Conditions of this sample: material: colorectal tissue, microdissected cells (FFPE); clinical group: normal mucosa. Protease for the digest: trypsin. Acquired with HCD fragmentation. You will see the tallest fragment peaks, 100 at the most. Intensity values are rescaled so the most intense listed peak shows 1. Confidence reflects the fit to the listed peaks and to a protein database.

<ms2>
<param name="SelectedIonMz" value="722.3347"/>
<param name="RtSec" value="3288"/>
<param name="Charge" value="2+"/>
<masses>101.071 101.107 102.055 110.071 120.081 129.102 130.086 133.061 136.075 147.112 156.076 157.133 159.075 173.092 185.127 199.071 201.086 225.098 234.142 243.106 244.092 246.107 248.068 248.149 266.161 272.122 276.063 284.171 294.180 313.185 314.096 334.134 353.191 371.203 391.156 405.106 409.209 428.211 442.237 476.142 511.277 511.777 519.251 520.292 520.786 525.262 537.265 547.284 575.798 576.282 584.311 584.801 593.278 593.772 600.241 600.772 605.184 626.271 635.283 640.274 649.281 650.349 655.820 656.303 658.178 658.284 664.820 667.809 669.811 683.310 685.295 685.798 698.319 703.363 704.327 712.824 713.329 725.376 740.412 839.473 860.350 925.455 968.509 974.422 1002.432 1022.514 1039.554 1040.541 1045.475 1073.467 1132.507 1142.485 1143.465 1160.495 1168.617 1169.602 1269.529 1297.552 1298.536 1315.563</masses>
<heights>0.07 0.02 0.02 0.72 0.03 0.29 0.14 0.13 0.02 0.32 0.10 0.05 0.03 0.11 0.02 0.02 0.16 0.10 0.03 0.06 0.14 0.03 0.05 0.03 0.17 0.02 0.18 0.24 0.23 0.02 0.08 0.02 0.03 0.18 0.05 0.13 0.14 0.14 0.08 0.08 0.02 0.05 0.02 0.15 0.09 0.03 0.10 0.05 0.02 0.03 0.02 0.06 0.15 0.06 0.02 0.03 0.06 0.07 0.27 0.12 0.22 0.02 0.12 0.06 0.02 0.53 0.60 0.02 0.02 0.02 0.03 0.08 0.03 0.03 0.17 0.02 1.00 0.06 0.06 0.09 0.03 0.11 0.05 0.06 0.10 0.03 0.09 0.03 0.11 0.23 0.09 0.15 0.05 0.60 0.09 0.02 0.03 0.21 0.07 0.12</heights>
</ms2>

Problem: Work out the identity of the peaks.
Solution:
147.112	y1 +K
284.171	y2 +H
371.203	y3 +S
442.237	y4 +A
584.311	y6 +AA
740.412	y7 +R
839.473	y8 +V
968.509	y9 +E
1039.554	y10 +A
1168.617	y11 +E
584.801	y11^2+
664.820	y12^2+ +C[+57.0215]
276.063	b2 +DC[+57.0215]
405.106	b3 +E
476.142	b4 +A
605.184	b5 +E
860.350	b7 +VR
1002.432	b9 +AA
1073.467	b10 +A
1160.495	b11 +S
1297.552	b12 +H
649.281	b12^2+
129.102	y1-18
130.086	y1-17
266.161	y2-18
353.191	y3-18
511.277	y10-18^2+
511.777	y10-17^2+
575.798	y11-18^2+
655.820	y12-18^2+
656.303	y12-17^2+
1142.485	b11-18
1143.465	b11-17
640.274	b12-18^2+
248.068	a2
1045.475	a10
1132.507	a11
713.329	precursor-18^2+
159.075	internal-AS
173.092	internal-EA-28
201.086	internal-EA
225.098	internal-SH
101.107	imm. K
102.055	imm. E
110.071	imm. H

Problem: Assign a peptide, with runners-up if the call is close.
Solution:
* DC[+57.0215]EAEVRAAASHK	very strong

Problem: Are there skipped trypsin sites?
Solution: 1 (after R7).

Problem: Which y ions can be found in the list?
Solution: y1, y2, y3, y4, y6, y7, y8, y9, y10, y11 and y12.

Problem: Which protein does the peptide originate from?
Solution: Serine/threonine-protein phosphatase 2A 65 kDa regulatory subunit A alpha isoform (PPP2R1A, P30153), residues 293 to 305.

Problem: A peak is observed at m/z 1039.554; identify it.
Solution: At m/z 1039.554: y10, corresponding to the last 10 residues (AEVRAAASHK), charge 1+.